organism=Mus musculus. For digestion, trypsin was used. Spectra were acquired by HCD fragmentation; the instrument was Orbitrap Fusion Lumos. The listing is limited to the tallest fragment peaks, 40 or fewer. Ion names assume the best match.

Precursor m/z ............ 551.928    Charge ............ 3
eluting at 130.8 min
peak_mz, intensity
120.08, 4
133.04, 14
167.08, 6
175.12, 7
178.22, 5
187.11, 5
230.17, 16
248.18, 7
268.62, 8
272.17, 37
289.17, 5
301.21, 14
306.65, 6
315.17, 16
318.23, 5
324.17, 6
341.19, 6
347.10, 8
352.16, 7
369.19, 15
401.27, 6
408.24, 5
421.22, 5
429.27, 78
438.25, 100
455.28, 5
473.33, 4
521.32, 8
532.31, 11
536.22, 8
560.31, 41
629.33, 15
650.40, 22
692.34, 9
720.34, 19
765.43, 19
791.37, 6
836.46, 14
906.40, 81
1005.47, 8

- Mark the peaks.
  175.12 y1, 272.17 y2, 536.22 y4, 268.62 y4++, 301.21 b1, 429.27 b2, 560.31 b3, 720.34 b4, 791.37 b5, 906.40 b6, 1005.47 b7, 341.19 y3-H3PO4, 438.25 y4-H3PO4, 650.40 y6-H3PO4, 765.43 y7-H3PO4, 836.46 y8-H3PO4, 401.27 a2, 532.31 a3, 692.34 a4, 347.10 internal-C(cam)AD, 133.04 imm. C(cam), 230.17 cleaved tag

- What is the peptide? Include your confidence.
  * (tmt)-AQMC(cam)ADVLPS(ph)PR, near certain

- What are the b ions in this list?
  b1, b2, b3, b4, b5, b6 and b7.